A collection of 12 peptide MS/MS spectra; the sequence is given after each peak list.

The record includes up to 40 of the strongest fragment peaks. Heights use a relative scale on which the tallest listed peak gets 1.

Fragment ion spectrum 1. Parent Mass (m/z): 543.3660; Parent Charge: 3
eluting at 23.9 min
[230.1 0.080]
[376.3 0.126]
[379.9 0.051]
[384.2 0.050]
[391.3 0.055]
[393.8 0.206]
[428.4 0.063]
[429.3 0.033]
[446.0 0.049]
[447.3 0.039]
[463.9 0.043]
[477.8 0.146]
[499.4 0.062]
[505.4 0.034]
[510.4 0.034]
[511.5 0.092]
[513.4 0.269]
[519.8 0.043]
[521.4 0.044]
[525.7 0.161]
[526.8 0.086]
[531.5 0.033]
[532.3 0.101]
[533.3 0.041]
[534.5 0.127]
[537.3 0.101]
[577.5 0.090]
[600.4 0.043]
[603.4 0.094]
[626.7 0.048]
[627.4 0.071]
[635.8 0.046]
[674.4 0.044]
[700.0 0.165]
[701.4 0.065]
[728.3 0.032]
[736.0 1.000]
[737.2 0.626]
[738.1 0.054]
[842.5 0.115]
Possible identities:
  AK(+229.16)K(+229.16)PAAAGVK(+229.16) [99%]
Fragment assignments: y1 (376.3) | y3 (532.3) | y4 (603.4) | y5 (674.4) | y7 (842.5) | y8(2+) (600.4) | b3(2+) (393.8) | b5(2+) (477.8) | b6(2+) (513.4) | b8(2+) (577.5) | y3 iso1 (533.3)

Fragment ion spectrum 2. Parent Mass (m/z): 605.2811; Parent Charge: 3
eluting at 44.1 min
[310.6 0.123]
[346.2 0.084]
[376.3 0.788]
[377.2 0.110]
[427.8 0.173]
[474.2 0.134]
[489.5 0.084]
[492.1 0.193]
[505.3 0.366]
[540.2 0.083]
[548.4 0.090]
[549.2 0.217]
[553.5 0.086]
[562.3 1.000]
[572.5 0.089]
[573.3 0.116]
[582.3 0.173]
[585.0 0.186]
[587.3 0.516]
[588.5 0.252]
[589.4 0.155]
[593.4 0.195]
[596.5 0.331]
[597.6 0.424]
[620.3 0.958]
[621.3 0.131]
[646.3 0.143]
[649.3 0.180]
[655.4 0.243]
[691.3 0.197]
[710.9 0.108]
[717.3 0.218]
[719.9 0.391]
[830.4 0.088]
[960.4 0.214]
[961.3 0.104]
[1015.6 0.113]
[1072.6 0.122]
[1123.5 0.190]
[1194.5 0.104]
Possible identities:
  TEGTQEADQYADEK(+229.16) [99%]
Fragment assignments: y1 (376.3) | y2 (505.3) | y3 (620.3) | y3(2+) (310.6) | y4 (691.3) | y4(2+) (346.2) | y5(2+) (427.8) | y6(2+) (492.1) | y7(2+) (549.2) | y8(2+) (585.0) | y9(2+) (649.3) | b7 (717.3) | b9 (960.4) | b10 (1123.5) | b10(2+) (562.3) | b11 (1194.5) | b11(2+) (597.6) | b12(2+) (655.4) | b13(2+) (719.9) | y7-18(2+) (540.2) | b13-18(2+) (710.9) | b6 or b12-18(2+) (646.3) | y1 iso1 (377.2) | y3 iso1 (621.3) | b9 iso1 (961.3)

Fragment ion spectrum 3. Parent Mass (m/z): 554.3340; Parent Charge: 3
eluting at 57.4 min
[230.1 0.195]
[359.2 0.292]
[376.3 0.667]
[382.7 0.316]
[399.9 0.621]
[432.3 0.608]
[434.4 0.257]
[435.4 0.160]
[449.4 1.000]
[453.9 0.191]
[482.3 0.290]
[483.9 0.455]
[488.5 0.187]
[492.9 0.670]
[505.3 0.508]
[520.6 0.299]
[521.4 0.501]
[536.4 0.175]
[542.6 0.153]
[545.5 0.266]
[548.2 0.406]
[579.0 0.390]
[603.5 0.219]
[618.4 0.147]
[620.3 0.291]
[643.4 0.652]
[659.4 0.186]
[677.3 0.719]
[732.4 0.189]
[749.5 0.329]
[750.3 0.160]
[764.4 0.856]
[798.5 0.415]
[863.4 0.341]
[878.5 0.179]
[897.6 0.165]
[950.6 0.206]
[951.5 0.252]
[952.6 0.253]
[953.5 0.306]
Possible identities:
  VK(+229.16)DLIVSGDEK(+229.16) [99%]
Fragment assignments: y1 (376.3) | y2 (505.3) | y3 (620.3) | y4 (677.3) | y5 (764.4) | y5(2+) (382.7) | y6 (863.4) | y6(2+) (432.3) | y8(2+) (545.5) | b5 (798.5) | b5(2+) (399.9) | b6 (897.6) | b6(2+) (449.4) | b7(2+) (492.9) | b8(2+) (521.4) | b9(2+) (579.0) | b10(2+) (643.4) | y1-17 (359.2) | y4-18 (659.4) | y8-18(2+) (536.4) | b7-18(2+) (483.9) | prec-18(3+) (548.2)

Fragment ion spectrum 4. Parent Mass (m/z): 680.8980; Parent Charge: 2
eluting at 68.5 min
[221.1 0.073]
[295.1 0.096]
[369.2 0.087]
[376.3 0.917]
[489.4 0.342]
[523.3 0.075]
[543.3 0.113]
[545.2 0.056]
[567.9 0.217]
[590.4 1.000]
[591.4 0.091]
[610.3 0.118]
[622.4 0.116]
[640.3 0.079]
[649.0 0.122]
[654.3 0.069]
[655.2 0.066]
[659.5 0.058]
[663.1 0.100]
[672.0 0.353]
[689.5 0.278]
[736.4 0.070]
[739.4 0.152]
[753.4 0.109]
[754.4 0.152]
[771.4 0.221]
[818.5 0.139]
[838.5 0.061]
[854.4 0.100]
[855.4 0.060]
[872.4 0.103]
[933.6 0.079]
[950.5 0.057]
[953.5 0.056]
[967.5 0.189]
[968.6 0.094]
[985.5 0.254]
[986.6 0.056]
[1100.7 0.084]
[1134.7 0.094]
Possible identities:
  LLSNDEVTIK(+229.16) [99%]
Fragment assignments: y1 (376.3) | y2 (489.4) | y3 (590.4) | y4 (689.5) | y5 (818.5) | y6 (933.6) | y8 (1134.7) | y8(2+) (567.9) | b5 (543.3) | b7 (771.4) | b8 (872.4) | b9 (985.5) | b6-18 (654.3) | b7-18 (753.4) | b7-17 (754.4) | b8-18 (854.4) | b9-18 (967.5) | prec-18(2+) (672.0) | y3 iso1 (591.4) | b9-18 iso1 (968.6) | b9 iso1 (986.6)

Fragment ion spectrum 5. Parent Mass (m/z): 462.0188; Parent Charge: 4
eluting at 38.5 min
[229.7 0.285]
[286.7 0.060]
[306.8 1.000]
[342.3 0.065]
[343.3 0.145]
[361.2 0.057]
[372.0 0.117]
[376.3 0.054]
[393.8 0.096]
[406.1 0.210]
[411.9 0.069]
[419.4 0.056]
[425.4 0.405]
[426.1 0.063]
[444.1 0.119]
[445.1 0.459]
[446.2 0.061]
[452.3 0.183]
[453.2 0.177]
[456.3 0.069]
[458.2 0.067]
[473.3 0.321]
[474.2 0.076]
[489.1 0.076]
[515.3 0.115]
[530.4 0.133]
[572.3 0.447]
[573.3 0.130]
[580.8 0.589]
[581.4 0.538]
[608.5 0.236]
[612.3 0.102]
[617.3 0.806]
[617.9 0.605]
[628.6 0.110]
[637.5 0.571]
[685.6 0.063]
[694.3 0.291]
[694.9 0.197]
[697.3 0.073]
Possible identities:
  K(+229.16)DVLTAHPAAPGPVSR [98%]
Fragment assignments: y3 (361.2) | y4 (458.2) | y4(2+) (229.7) | y5 (515.3) | y6 (612.3) | y6(2+) (306.8) | y7(2+) (342.3) | y9(2+) (426.1) | y11(2+) (530.4) | y12(2+) (580.8) | y13(2+) (637.5) | y13(3+) (425.4) | b2 (473.3) | b3 (572.3) | b3(2+) (286.7) | b5(2+) (393.8) | b10(2+) (617.3) | b12(2+) (694.3) | y13-18(2+) (628.6) | b2-17 (456.3) | b10-18(2+) (608.5) | b4(2+) or y3-18 (343.3) | b2 iso1 (474.2) | b3 iso1 (573.3)

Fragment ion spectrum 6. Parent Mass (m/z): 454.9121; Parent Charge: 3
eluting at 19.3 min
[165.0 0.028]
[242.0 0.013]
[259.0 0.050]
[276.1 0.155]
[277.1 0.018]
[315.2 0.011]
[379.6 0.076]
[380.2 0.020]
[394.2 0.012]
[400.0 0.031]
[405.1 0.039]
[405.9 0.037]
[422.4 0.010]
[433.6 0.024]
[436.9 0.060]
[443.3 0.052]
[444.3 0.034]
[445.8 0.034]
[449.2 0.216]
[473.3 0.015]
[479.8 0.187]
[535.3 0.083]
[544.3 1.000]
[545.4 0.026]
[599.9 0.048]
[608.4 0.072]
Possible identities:
  FQEAEERPK(+229.16) [99%]
Fragment assignments: y4(2+) (379.6) | y6(2+) (479.8) | y7(2+) (544.3) | y8(2+) (608.4) | b2 (276.1) | b3 (405.1) | b7(2+) (445.8) | y7-18(2+) (535.3) | b2-17 (259.0) | prec-18(3+) (449.2)

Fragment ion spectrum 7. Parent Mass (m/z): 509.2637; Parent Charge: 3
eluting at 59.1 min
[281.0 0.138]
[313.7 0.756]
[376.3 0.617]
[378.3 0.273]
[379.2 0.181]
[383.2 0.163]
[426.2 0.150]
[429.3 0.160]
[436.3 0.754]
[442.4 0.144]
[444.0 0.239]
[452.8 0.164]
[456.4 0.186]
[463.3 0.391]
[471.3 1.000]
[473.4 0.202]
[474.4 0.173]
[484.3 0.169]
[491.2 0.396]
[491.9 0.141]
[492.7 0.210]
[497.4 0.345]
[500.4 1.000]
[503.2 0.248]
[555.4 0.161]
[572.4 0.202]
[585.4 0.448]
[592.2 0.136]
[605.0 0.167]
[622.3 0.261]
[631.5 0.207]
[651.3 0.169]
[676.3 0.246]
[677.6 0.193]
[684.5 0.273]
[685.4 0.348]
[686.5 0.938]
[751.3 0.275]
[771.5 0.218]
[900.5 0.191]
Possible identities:
  FVM(+15.99)EVEVDGQK(+229.16) [99%]
Fragment assignments: y1 (376.3) | y4 (676.3) | y6(2+) (452.8) | b5 (622.3) | b6 (751.3) | b7(2+) (426.2)

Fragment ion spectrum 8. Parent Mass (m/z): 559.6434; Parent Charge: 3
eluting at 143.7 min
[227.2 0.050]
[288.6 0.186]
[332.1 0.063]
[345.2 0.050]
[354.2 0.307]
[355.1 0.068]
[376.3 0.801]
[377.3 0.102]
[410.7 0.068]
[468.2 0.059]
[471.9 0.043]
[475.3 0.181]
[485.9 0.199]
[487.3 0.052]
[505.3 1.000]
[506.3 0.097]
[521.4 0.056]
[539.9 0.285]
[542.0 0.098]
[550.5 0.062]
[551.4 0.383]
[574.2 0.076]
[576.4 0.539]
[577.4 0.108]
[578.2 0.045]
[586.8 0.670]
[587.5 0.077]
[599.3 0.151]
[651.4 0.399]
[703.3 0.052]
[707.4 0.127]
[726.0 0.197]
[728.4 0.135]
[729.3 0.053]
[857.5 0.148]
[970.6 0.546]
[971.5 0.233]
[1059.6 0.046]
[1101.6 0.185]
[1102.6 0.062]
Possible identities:
  LIQLMEEIMAEK(+229.16) [99%]
Fragment assignments: y1 (376.3) | y2 (505.3) | y3 (576.4) | y3(2+) (288.6) | y4 (707.4) | y4(2+) (354.2) | y5(2+) (410.7) | y6(2+) (475.3) | y7(2+) (539.9) | y10(2+) (726.0) | b2 (227.2) | b4 (468.2) | b5 (599.3) | b6 (728.4) | b7 (857.5) | b8 (970.6) | b8(2+) (485.9) | b9 (1101.6) | b9(2+) (551.4) | b10(2+) (586.8) | b11(2+) (651.4) | y2-18 (487.3) | y1 iso1 (377.3) | y2 iso1 (506.3) | y3 iso1 (577.4) | b6 iso1 (729.3) | b8 iso1 (971.5) | b9 iso1 (1102.6)

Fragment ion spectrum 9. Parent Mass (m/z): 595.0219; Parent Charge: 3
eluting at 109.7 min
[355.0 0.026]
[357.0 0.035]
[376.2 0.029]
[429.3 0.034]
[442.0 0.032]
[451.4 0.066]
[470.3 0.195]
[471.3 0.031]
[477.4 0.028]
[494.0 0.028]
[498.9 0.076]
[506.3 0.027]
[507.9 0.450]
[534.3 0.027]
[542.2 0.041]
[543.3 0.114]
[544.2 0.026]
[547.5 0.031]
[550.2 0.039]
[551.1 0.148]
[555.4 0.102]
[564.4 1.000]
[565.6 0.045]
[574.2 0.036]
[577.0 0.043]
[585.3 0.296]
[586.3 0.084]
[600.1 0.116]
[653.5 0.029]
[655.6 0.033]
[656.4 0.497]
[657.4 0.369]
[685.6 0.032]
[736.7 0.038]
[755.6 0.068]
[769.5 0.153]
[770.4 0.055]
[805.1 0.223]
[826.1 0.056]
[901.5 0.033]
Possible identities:
  K(+229.16)LDVTDLLADPVVR [90%]
  (+229.16)-KLDVTDLLADPVVR [5%]
The fragments leave the site open.
Fragment assignments (first sequence): y4 (470.3) | y5 (585.3) | y6 (656.4) | y7 (769.5) | y8(2+) (442.0) | b6 (901.5) | b6(2+) (451.4) | b7(2+) (507.9) | b8(2+) (564.4) | b9(2+) (600.1) | b12(2+) (755.6) | b13(2+) (805.1) | b8-18(2+) (555.4) | y7 iso1 (770.4)

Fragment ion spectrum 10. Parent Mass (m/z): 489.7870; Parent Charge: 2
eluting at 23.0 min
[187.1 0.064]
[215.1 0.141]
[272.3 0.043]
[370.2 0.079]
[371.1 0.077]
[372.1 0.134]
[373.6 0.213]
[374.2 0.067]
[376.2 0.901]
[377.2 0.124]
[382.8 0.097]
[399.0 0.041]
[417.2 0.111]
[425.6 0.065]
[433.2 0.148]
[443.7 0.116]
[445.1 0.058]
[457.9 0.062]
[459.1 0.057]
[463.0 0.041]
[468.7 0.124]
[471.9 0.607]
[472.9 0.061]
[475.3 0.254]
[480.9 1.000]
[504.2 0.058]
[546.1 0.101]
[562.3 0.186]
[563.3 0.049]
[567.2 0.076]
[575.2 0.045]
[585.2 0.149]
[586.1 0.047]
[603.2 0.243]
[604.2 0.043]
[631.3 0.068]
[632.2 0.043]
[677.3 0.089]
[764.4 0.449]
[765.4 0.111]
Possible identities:
  LTSDSVK(+229.16) [99%]
Fragment assignments: y1 (376.2) | y2 (475.3) | y3 (562.3) | y4 (677.3) | y5 (764.4) | y5(2+) (382.8) | y6(2+) (433.2) | b2 (215.1) | b4 (417.2) | b5 (504.2) | b6 (603.2) | b6-18 (585.2) | a2 (187.1) | a6 (575.2) | prec-18(2+) (480.9) | y1 iso1 (377.2) | y3 iso1 (563.3) | b6-18 iso1 (586.1) | b6 iso1 (604.2) | y5 iso1 (765.4)

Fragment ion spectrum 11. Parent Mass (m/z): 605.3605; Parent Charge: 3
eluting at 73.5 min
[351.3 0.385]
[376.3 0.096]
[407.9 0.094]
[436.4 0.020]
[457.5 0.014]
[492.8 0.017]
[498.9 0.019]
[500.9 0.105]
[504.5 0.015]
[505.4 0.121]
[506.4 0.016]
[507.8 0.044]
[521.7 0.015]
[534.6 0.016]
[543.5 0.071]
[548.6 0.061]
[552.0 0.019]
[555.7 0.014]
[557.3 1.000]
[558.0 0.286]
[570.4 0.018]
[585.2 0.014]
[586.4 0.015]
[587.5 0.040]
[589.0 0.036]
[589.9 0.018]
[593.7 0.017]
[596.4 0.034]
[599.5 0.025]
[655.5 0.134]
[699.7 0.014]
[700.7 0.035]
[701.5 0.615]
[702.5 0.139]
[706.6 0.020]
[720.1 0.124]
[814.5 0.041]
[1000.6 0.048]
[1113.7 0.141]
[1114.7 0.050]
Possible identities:
  GK(+229.16)VEEVELPVEK(+229.16) [99%]
Fragment assignments: y1 (376.3) | y2 (505.4) | y4 (701.5) | y4(2+) (351.3) | y5 (814.5) | y5(2+) (407.9) | y10(2+) (700.7) | b6(2+) (436.4) | b7 (1000.6) | b7(2+) (500.9) | b8 (1113.7) | b8(2+) (557.3) | b10(2+) (655.5) | b11(2+) (720.1) | y3-17 (587.5) | b8-18(2+) (548.6) | prec-18(3+) (599.5) | y2 iso1 (506.4) | y4 iso1 (702.5) | b8 iso1 (1114.7)

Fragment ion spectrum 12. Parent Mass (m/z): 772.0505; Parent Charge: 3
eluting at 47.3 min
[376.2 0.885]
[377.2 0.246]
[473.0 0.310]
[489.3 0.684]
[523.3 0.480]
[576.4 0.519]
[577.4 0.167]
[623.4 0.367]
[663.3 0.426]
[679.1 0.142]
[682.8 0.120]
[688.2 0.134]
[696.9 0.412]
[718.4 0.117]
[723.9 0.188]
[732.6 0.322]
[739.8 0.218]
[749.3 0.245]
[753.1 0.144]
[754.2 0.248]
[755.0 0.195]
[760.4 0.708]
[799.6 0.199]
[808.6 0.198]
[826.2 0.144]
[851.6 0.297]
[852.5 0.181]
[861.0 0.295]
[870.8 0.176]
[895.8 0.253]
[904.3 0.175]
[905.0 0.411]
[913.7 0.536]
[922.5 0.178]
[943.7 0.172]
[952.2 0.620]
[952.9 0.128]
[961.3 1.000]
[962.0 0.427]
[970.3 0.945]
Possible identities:
  EATHSSGFSGSSASVASTSSIK(+229.16) [90%]
Fragment assignments: y1 (376.2) | y2 (489.3) | y3 (576.4) | y4 (663.3) | y7 (922.5) | y14(2+) (749.3) | y16(2+) (851.6) | b9 (904.3) | b10 (961.3) | b15(2+) (696.9) | b16(2+) (732.6) | b18(2+) (826.2) | b20(2+) (913.7) | b21(2+) (970.3) | b19-18(2+) (861.0) | y1 iso1 (377.2) | y3 iso1 (577.4)

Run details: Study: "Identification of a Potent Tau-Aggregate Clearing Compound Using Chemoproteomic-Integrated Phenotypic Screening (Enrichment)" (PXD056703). Sample: Homo sapiens. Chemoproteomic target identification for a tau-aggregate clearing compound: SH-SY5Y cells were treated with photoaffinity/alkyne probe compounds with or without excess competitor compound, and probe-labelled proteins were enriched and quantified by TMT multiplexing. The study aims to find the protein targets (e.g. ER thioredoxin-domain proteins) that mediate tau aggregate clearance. Experimental condition: strain: SH-SY5Y; material: cell lysate; extract: streptavidin enrichment of probe-labelled proteins. Protease used: trypsin. Mass spectrometer Orbitrap Fusion Lumos, fragmentation CID. Low-resolution MS/MS; allow 0.5 m/z on fragment masses.